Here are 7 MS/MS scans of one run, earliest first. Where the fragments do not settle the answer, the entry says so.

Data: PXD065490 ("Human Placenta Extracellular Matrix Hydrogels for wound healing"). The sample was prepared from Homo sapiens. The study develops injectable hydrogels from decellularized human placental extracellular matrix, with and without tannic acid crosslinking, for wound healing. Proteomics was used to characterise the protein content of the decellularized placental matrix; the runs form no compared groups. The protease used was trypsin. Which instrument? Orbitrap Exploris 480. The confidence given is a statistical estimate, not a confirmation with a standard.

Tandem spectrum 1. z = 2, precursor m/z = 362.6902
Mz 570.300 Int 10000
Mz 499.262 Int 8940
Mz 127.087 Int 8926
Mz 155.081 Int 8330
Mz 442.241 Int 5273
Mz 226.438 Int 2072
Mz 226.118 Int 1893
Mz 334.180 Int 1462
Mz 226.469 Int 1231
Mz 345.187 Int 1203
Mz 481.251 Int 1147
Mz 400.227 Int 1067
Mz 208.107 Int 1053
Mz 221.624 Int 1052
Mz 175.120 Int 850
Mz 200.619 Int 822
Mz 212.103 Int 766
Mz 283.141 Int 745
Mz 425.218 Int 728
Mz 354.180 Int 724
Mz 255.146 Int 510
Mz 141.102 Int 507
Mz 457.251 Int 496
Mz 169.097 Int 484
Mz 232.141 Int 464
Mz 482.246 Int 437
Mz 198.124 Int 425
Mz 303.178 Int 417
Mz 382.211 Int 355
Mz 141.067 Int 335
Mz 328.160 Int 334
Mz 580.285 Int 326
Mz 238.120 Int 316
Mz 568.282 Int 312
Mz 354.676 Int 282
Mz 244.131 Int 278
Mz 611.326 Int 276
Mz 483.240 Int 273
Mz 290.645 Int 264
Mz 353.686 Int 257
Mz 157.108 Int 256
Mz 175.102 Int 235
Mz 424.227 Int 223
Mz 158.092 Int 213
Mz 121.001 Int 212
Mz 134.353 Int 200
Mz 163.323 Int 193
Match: GPAGPP(ox)GR (75%)
Identified fragments: 127.09 a2, 141.10 internal-PA-CO, 155.08 b2, 157.11 y1-H2O, 158.09 y1-NH3, 169.10 internal-PA, 175.12 y1, 198.12 a3, 208.11 b3-H2O, 221.62 y4++, 226.12 b3, 232.14 y2, 255.15 a4, 283.14 b4, 328.16 y3-NH3, 334.18 y7++, 345.19 y3, 353.69 precursor-H2O++, 354.18 precursor-NH3++, 425.22 y4-NH3, 442.24 y4, 499.26 y5, 570.30 y6

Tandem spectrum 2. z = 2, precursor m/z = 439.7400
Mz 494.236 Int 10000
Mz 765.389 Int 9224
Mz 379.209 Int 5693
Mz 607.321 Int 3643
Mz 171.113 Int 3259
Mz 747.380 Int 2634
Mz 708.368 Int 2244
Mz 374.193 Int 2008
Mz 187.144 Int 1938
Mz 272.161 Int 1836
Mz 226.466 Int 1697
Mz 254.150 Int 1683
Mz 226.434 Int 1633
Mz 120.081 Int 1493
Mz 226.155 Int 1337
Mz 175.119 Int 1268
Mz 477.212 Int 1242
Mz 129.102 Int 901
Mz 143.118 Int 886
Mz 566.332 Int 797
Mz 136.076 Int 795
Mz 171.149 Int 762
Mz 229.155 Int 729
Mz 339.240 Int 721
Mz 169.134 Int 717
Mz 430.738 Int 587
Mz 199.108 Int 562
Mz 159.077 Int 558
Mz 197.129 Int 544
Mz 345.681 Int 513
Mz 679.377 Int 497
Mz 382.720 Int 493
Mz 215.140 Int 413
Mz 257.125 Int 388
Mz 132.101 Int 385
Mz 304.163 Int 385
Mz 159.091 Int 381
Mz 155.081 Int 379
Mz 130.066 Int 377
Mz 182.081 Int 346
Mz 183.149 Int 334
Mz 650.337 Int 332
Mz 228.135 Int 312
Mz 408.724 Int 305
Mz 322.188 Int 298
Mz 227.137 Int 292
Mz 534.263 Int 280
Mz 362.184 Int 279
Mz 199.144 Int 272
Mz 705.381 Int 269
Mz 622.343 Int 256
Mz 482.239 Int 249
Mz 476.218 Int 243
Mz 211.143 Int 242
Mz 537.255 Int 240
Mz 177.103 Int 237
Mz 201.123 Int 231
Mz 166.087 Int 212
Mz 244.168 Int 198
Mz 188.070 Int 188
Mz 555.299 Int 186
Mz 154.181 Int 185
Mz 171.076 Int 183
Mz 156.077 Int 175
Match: IGTLDGFR (99%)
Identified fragments: 120.08 imm F, 143.12 a2, 159.08 internal-GT, 171.11 b2, 175.12 y1, 187.14 internal-TL-CO, 197.13 internal-TL-H2O, 215.14 internal-TL, 244.17 a3, 254.15 b3-H2O, 272.16 b3, 304.16 y5++, 322.19 y2, 345.68 y6-H2O++, 362.18 y3-NH3, 374.19 y7-H2O++, 379.21 y3, 430.74 precursor-H2O++, 477.21 y4-NH3, 494.24 y4, 607.32 y5, 708.37 y6, 747.38 y7-H2O, 765.39 y7

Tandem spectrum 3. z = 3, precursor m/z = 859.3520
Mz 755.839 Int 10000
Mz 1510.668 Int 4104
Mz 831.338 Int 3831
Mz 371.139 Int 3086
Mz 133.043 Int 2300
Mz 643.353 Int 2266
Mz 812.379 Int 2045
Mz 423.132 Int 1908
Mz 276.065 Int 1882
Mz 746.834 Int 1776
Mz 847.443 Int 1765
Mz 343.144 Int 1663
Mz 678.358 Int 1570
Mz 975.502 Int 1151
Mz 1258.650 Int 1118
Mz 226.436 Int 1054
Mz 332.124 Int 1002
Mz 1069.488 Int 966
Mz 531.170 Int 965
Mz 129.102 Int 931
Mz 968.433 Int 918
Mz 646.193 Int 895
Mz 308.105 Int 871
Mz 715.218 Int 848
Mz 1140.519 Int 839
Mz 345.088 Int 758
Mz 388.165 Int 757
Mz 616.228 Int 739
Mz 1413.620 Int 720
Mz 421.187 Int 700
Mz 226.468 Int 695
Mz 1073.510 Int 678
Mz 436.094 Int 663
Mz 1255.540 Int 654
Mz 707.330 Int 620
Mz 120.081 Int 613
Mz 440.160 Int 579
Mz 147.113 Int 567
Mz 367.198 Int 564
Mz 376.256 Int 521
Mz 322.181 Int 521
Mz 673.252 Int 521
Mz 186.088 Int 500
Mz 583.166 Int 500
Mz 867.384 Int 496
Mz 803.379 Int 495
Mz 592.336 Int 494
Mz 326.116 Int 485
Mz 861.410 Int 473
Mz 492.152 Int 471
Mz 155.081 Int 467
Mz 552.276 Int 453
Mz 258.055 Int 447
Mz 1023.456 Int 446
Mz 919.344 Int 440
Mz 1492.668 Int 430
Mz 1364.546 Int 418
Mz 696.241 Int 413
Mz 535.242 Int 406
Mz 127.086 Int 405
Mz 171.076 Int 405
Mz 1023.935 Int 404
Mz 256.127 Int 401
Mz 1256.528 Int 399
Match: C(cam)N(-nh3)LC(cam)DC(cam)FLPGTDATTC(cam)DSETKK (75%)
Identified fragments: 120.08 imm F, 127.09 internal-PG-CO, 129.10 y1-H2O, 133.04 a1, 147.11 y1, 155.08 internal-PG, 256.13 internal-PGT, 258.06 b2, 276.07 internal-C(cam)D, 308.11 internal-C(cam)F, 343.14 a3, 371.14 b3, 376.26 y3, 421.19 internal-C(cam)FL, 423.13 internal-DC(cam)F, 436.09 internal-C(cam)DC(cam), 531.17 b4, 535.24 y9++, 583.17 internal-C(cam)DC(cam)F, 592.34 y5, 646.19 b5, 746.83 y14-H2O++, 755.84 y14++, 803.38 y15-H2O++, 812.38 y15++, 867.38 y7, 968.43 y8, 1023.46 y18++, 1069.49 y9, 1140.52 y10, 1255.54 y11, 1413.62 y13, 1492.67 y14-H2O, 1510.67 y14

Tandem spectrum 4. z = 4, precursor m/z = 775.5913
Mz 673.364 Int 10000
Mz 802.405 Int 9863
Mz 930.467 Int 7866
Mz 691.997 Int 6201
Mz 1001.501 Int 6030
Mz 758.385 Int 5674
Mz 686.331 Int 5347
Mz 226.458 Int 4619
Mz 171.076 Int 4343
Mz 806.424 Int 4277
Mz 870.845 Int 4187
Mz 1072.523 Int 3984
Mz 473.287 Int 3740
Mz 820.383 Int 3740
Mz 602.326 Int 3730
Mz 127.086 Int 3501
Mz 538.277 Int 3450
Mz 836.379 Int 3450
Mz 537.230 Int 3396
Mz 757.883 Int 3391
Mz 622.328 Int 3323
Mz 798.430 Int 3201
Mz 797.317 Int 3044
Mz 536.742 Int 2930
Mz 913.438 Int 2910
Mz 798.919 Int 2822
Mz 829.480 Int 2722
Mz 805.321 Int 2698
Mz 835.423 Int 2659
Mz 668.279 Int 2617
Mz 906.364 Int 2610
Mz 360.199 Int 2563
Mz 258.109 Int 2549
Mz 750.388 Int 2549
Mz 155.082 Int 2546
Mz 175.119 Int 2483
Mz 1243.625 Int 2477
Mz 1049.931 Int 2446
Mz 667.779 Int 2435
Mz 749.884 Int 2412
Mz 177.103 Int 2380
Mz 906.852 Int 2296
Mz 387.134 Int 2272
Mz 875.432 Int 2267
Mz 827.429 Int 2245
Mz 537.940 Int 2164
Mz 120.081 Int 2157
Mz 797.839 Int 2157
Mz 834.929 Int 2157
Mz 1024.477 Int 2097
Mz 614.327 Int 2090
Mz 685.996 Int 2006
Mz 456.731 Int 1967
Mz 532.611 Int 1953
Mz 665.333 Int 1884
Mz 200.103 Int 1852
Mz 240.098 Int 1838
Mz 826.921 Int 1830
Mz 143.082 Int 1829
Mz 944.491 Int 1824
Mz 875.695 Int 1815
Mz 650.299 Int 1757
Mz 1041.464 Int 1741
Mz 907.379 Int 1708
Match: RKQDDADQDMMM(ox)AGMASQAAQEAEINAR as its M+1 isotope (65%) / RKQDDADQDMMMAGM(ox)ASQAAQEAEINAR as its M+1 isotope (25%) / RKQDDADQDM(ox)MMAGMASQAAQEAEINAR as its M+1 isotope (5%) / RKQDDADQDMM(ox)MAGMASQAAQEAEINAR as its M+1 isotope (5%)
The fragments leave the site open.
Identified fragments for the leading candidate: 175.12 y1, 360.20 y3, 456.73 y8-H2O++, 473.29 y4, 536.74 b9++, 602.33 y5, 667.78 b11++, 668.28 b11++ isotope, 673.36 y6, 802.41 y7, 805.32 b14++, 870.85 b15++, 906.36 b16++, 913.44 y8-NH3, 930.47 y8, 1001.50 y9

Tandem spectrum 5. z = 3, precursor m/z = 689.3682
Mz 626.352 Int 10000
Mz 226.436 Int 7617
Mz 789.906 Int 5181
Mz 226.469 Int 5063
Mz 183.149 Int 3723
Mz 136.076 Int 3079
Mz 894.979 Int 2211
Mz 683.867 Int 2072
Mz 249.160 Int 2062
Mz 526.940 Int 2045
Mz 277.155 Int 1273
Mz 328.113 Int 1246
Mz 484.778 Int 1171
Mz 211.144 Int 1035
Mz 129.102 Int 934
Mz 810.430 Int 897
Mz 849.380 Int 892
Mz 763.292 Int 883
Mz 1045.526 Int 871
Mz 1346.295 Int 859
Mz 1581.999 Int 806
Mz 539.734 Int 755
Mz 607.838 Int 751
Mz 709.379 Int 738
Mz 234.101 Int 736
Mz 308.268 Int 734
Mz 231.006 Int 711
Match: IYPLPDDPSVPAPPRQFR as its M+1 isotope (90%)
Identified fragments: 136.08 imm Y, 183.15 internal-PL-CO, 211.14 internal-PL, 249.16 a2, 277.16 b2, 328.11 internal-PDD, 484.78 y8++, 626.35 y11++, 683.87 y12++, 789.91 y14++, 894.98 y16++

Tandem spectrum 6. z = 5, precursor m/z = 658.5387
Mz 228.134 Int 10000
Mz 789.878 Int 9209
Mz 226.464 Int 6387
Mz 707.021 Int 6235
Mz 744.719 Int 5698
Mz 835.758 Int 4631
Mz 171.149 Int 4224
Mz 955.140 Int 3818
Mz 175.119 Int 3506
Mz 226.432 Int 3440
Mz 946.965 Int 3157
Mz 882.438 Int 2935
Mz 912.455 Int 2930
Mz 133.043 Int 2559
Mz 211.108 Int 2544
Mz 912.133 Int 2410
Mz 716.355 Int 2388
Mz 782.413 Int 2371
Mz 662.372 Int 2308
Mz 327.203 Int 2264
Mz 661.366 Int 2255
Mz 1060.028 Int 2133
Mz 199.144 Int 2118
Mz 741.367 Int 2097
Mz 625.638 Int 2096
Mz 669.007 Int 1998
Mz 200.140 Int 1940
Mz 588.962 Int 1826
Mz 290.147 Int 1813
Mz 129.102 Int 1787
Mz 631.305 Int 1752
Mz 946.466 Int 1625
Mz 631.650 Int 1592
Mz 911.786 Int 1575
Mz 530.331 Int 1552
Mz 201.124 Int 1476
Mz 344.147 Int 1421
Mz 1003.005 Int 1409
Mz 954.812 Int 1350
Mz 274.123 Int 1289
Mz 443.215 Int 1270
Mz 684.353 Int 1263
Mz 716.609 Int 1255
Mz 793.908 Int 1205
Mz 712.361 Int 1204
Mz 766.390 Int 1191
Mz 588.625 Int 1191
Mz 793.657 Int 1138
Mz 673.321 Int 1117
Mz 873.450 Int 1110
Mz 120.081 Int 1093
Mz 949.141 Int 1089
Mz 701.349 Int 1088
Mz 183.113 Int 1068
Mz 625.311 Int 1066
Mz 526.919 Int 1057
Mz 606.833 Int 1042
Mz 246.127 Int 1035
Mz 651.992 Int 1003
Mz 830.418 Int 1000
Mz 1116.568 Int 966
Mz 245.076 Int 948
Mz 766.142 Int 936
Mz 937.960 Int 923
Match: VQVVEDIC(cam)LLNIQGKPHGMEGALPNREDR as its M+1 isotope (99%)
Identified fragments: 133.04 imm C(cam), 171.15 internal-VV-CO, 175.12 y1, 199.14 internal-VV, 200.14 a2, 211.11 b2-NH3, 228.13 b2, 245.08 internal-ED, 246.13 internal-IC(cam)-CO, 274.12 internal-IC(cam), 290.15 y2, 327.20 b3, 344.15 internal-VED, 443.22 internal-VVED, 526.92 y14+++, 588.63 y16+++, 588.96 y16+++ isotope, 631.31 y17+++, 669.01 y18+++, 707.02 y19+++, 744.72 y20+++, 766.39 b7-NH3, 782.41 y21+++, 789.88 y14++, 835.76 y22+++, 873.45 y23+++, 882.44 y16++, 911.79 y24+++, 937.96 y17-NH3++, 946.47 y17++, 946.97 y17++ isotope, 954.81 y25+++, 955.14 y25+++ isotope, 1003.01 y18++, 1060.03 y19++, 1116.57 y20++

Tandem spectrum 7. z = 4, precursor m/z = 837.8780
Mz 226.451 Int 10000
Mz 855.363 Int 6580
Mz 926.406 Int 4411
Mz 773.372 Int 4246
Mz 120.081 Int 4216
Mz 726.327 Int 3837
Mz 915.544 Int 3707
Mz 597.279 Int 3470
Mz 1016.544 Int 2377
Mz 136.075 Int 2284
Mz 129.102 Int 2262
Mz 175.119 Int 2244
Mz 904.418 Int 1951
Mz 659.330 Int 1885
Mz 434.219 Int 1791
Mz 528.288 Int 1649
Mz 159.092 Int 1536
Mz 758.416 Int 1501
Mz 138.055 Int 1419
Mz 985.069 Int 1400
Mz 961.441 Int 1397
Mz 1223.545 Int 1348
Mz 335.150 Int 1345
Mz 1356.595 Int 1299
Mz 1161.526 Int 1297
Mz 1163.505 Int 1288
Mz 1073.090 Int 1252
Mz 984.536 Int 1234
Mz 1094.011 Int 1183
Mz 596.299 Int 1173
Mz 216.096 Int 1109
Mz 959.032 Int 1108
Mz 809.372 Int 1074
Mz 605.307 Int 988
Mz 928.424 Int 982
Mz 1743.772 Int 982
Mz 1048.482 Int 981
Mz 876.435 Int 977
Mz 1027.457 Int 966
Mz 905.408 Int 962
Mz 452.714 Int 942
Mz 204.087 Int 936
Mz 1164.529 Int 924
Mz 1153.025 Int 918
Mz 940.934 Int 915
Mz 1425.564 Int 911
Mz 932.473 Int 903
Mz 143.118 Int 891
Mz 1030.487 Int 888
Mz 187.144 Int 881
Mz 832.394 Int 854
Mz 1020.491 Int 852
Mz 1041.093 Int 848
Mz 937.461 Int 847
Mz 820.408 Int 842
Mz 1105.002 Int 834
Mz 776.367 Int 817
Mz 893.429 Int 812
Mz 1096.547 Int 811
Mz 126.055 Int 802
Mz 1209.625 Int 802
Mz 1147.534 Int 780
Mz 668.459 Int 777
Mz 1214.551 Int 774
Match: RVGQSMNMGSDFDVFAHITNNTAEEYVC(cam)R (99%)
Identified fragments: 120.08 b2-NH3++, 136.08 imm Y, 175.12 y1, 216.10 internal-QS, 335.15 y2, 434.22 y3, 452.71 b8++, 528.29 b5, 597.28 y4, 659.33 b6, 726.33 y5, 773.37 b7, 855.36 y6, 904.42 b8, 926.41 y7, 961.44 b9, 1027.46 y8, 1048.48 b10, 1153.03 b21-NH3++, 1161.53 b21++, 1163.51 b11, 1214.55 y21-NH3++, 1356.60 y11, 1425.56 b13